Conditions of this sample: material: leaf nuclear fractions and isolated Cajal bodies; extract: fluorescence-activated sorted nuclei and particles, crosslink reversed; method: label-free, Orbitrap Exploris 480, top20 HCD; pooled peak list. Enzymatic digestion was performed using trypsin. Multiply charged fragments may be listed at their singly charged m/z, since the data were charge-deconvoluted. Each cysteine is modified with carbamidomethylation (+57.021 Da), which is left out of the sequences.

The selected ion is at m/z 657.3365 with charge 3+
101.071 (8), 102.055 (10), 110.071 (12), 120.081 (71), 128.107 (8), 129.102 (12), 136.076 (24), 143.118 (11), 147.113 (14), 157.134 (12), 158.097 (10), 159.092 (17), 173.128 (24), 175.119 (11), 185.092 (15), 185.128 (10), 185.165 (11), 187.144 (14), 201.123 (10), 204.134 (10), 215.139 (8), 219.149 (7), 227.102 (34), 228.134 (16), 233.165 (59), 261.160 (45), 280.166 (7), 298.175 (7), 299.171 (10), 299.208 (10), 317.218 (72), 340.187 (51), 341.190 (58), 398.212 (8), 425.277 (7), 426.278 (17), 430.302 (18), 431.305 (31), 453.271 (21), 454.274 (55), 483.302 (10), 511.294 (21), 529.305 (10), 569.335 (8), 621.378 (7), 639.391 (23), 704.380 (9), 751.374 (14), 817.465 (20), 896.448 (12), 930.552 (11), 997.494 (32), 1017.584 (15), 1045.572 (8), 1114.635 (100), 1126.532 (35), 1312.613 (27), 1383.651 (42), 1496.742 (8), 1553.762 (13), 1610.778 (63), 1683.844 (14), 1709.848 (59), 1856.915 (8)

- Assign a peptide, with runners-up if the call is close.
  LFVGGIAWETTEESFRK (very high)

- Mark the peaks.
  102.055 → imm. E
120.081 → imm. F
129.102 → y1-H2O
147.113 → y1
159.092 → imm. W
228.134 → int. GGI
233.165 → a2
261.160 → b2
299.171 → int. GGIA
896.448 → y7
997.494 → y8
1126.532 → y9
1312.613 → y10
1383.651 → y11
1496.742 → y12
1553.762 → y13
1610.778 → y14
1709.848 → y15
1856.915 → y16